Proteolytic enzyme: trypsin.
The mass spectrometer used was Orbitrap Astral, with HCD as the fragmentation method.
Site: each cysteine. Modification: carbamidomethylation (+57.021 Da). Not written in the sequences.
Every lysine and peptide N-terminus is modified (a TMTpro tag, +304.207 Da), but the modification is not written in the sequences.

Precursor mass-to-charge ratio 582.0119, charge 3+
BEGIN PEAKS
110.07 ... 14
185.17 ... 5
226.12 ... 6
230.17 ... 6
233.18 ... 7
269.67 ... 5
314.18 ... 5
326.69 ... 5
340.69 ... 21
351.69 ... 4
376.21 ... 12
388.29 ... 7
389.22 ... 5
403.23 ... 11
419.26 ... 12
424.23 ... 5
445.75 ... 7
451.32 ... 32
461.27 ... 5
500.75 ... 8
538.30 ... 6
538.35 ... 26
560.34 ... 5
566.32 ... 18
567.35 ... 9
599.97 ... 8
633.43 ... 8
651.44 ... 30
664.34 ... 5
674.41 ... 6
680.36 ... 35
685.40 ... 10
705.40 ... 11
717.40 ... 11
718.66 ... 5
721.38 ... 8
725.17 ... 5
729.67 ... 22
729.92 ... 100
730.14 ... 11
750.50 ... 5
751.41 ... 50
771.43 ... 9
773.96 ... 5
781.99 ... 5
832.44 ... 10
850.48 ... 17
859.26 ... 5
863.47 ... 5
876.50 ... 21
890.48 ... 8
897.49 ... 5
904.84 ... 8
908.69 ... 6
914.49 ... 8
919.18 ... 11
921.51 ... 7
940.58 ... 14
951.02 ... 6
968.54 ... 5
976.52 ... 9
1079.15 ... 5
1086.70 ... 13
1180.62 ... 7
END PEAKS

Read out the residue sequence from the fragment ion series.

A precursor at m/z 582.0119 with charge 3+ means a neutral mass of 1743.014 Da.

We read the y series from the C-terminus, starting from water plus a proton (19.018):
y1 451.32: +432.30 = K(+304.21)
y2 538.35: +87.03 = S
y3 651.44: +113.09 = L/I
y4 750.50: +99.06 = V
Last y -> MH+ (whole peptide): 993.52 = a gap, not read here

We read the b series from the N-terminus, starting from a proton (1.007):
b1 419.26: +418.25 = N with the terminal +304.21
b2 566.32: +147.06 = F
b3 680.36: +114.04 = N
b4 751.41: +71.05 = A
b5 850.48: +99.07 = V

From b 850.48, y 750.50 and the neutral mass: 144.05 = a gap that may be G + S (this step gives no order)

So far the sequence reads NFNAV[144.05]VLSK, with masses in place of the unread parts. Read L as L or I.

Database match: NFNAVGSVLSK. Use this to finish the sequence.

144.05 Da is GS, whose residues add up to 144.053.
Peptide mass: 1743.018 Da (calculated).

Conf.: secure, 99%
Labelled peaks: y1 = 451.32, y2 = 538.35, y3 = 651.44, y4 = 750.50, b1 = 419.26, b2 = 566.32, b3 = 680.36, b4 = 751.41, b5 = 850.48, y3-H2O = 633.43, b6-NH3 = 890.48, b7-H2O = 976.52